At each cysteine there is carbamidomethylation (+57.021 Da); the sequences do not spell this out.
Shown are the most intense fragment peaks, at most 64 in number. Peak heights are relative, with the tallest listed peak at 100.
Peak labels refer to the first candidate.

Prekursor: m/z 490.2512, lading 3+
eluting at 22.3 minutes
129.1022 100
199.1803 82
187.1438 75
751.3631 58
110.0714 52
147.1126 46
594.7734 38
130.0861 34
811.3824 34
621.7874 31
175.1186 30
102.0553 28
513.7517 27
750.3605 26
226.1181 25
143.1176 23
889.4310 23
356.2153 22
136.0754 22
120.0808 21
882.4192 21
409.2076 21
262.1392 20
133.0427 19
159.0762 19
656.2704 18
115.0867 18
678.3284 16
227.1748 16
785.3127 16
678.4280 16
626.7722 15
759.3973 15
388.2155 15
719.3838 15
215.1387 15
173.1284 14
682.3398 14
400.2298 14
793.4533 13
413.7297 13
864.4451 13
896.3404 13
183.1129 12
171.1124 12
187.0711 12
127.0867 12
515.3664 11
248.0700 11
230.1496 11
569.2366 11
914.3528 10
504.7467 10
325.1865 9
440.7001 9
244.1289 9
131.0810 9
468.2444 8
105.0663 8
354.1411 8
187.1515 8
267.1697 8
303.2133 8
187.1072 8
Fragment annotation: 102.0553 (immonium E), 110.0714 (immonium H), 129.1022 (y1-H2O), 130.0861 (y1-NH3), 147.1126 (y1), 187.1072 (y3 2+), 199.1803 (a2), 227.1748 (b2), 354.1411 (internal-SEH), 504.7467 (y9-H2O 2+), 513.7517 (y9 2+), 621.7874 (y11 2+), 678.3284 (y12 2+), 889.4310 (y8)
Putative peptide: IISEHGTDRSPEK (prob. 0.99)
Chemical formula: C61H101N19O23
Monoisotopic mass: 1467.7318 Da
Explained intensity: 35%
Source protein: Inositol-1-monophosphatase (LOC115570187, A0A671WEN1)
Position in protein: 162-174
Organism: Sparus aurata
Specificity: one end was not made by the enzyme

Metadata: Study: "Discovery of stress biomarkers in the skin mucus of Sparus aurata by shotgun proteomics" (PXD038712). The material is from Sparus aurata. Sample details: material: skin mucus; treatment: hypoxia. enzyme=trypsin. Tandem mass spectra were obtained on Q Exactive.